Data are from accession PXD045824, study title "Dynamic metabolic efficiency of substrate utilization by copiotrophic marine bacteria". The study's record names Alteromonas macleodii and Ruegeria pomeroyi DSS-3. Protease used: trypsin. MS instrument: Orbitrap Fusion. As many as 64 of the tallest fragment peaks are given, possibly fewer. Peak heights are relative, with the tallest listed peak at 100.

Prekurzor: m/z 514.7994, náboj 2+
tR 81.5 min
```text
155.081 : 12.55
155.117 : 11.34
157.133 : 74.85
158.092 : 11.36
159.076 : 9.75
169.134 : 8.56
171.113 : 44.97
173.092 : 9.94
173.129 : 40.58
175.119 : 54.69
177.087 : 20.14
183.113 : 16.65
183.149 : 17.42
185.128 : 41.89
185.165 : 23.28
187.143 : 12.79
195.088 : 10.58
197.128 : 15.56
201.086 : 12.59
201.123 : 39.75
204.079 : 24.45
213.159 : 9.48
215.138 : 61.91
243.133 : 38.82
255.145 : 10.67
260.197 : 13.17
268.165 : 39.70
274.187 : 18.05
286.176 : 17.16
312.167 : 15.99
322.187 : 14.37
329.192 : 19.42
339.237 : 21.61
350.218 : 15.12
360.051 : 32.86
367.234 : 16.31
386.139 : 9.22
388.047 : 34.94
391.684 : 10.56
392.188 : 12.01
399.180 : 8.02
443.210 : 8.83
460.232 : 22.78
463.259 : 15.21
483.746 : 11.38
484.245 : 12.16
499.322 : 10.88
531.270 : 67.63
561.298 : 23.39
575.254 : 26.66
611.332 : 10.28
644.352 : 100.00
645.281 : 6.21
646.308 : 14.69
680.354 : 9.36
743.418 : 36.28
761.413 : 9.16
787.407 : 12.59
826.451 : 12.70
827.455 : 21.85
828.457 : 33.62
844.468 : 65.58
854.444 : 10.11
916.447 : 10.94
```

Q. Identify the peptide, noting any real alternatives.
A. ALTVIAMGPR
Confidence: 0.99

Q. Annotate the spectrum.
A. 155.081 is int. GP; 157.133 is a2; 158.092 is y1-NH3; 173.129 is int. TV-CO; 175.119 is y1; 183.113 is int. TV-H2O; 185.128 is b2; 185.165 is int. VI-CO; 187.143 is int. LT-CO; 197.128 is int. LT-H2O; 201.123 is int. TV; 213.159 is int. VI; 215.138 is int. LT; 255.145 is y2-NH3; 268.165 is b3-H2O; 286.176 is b3; 312.167 is y3-NH3; 329.192 is y3; 367.234 is b4-H2O; 443.210 is y4-NH3; 460.232 is y4; 531.270 is y5; 644.352 is y6; 743.418 is y7; 826.451 is y8-H2O; 844.468 is y8